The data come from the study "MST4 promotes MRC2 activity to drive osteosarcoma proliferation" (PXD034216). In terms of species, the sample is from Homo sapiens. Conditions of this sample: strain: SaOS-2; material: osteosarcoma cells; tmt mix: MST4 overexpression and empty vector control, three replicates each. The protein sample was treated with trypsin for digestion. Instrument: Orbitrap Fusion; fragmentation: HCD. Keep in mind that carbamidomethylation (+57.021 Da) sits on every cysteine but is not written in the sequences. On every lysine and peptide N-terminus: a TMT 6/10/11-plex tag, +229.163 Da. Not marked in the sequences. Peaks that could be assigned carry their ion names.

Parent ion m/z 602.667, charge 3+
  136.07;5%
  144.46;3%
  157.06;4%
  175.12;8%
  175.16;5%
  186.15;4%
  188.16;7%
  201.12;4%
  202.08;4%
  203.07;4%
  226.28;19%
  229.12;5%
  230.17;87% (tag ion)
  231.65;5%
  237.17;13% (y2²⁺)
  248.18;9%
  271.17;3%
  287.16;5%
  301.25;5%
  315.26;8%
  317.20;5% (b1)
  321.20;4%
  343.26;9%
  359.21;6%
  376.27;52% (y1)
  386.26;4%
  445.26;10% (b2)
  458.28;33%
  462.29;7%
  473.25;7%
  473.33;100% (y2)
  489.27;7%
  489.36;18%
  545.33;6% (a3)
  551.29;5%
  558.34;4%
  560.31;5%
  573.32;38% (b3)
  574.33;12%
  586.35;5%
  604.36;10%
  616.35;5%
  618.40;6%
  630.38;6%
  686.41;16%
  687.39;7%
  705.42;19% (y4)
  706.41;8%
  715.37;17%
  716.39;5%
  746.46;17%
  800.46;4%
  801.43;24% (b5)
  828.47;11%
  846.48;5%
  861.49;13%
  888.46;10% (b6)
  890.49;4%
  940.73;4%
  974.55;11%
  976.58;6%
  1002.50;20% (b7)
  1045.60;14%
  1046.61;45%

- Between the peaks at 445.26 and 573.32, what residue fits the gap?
  The distance between the peaks is 128.06, which fits the residue mass of glutamine (Q), 128.06.

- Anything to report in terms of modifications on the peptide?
  No modification to report.

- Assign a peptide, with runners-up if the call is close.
  1. SQQLDSNVTMPK [99%]

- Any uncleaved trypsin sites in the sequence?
  Zero.

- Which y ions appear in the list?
  y1, y2 and y4.

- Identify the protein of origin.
  Gem-associated protein 2 (GEMIN2, O14893), residues 126 to 137.

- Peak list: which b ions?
  b1, b2, b3, b5, b6 and b7.